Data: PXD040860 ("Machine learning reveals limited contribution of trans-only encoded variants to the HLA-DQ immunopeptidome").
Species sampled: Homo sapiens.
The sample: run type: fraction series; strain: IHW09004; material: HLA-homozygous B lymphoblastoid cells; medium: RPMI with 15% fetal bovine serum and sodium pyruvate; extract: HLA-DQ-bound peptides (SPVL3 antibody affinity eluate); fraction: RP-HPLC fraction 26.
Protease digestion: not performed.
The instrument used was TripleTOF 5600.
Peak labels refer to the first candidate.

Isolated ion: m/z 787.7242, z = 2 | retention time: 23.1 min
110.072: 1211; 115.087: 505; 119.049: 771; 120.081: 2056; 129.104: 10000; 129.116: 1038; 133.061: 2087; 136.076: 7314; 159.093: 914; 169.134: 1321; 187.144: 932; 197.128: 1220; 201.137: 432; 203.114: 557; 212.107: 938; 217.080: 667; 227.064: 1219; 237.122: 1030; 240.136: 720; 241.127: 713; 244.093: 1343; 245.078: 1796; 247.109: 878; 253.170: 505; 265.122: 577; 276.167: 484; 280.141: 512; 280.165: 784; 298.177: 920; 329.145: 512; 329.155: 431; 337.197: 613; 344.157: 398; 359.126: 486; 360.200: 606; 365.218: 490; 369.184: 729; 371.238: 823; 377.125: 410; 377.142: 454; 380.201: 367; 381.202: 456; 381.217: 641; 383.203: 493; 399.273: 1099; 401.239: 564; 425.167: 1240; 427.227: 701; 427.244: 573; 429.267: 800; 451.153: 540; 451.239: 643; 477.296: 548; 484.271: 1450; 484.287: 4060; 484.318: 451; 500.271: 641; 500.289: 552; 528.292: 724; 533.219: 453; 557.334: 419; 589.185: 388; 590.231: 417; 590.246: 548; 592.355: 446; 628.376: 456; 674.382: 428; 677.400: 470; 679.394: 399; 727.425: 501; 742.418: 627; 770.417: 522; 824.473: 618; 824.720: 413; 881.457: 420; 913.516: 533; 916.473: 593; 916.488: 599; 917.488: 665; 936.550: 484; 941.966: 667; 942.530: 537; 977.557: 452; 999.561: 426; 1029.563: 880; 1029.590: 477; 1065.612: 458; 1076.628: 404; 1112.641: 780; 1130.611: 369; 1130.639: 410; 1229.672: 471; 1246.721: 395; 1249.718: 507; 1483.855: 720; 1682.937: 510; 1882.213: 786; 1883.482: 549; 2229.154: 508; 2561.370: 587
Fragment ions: imm F at 120.081, a2 at 217.080, b2-H2O at 227.064, b2 at 245.078
Top candidate: EDDDEDDDDDDFD
Conf.: 0.60
Not ruled out: anything else [0.40]
Observed mass: 1573.434 Da